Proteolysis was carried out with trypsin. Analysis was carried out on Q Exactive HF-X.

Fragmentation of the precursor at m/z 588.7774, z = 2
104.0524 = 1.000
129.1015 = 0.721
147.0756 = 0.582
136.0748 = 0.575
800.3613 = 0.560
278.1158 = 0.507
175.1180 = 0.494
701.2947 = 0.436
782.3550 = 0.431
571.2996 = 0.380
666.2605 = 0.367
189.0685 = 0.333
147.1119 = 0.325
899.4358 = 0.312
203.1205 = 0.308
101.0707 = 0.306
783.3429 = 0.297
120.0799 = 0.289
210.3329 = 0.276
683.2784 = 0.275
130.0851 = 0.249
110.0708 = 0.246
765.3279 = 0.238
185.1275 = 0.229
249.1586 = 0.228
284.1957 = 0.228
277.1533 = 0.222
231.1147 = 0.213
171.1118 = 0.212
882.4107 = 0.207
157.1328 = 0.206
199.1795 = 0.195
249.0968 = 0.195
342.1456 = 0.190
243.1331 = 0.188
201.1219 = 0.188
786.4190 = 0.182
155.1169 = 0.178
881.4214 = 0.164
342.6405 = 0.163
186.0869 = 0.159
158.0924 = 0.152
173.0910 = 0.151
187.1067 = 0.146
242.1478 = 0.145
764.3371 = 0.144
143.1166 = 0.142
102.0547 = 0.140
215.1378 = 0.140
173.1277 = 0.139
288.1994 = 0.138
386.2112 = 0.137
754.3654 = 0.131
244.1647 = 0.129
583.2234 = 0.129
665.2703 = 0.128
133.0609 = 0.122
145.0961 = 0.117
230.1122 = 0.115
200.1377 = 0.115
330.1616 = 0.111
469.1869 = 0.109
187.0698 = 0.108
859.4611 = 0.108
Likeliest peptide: QHGYNTVVMGA (probable, 85%)
PTMs: none; Elemental formula: C50H77N15O16S; Calculated mass: 1175.5393 Da; Explained intensity: 49%; Backbone bonds with an ion: 4 of 10; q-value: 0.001; Neutral mass: 1175.540 Da; Specificity: one end was not made by the enzyme
Peak identities:
| m/z | ion |
|---|---|
| 104.0524 | Imm-M |
| 147.0756 | y2 |
| 136.0748 | Imm-Y |
| 800.3613 | b7 |
| 278.1158 | y3 |
| 701.2947 | b6 |
| 782.3550 | b7-H2O |
| 189.0685 | int. MG |
| 899.4358 | b8 |
| 203.1205 | int. VM-CO |
| 101.0707 | a1 |
| 783.3429 | b7-NH3 |
| 683.2784 | b6-H2O |
| 110.0708 | Imm-H |
| 231.1147 | int. VM |
| 882.4107 | b8-NH3 |
| 249.0968 | b2-NH3 |
| 342.1456 | b6-H2O++ |
| 201.1219 | int. TV |
| 881.4214 | b8-H2O |
| 342.6405 | b6-NH3++ |
| 173.1277 | int. TV-CO |
| 583.2234 | b5-NH3 |
| 469.1869 | b4-NH3 |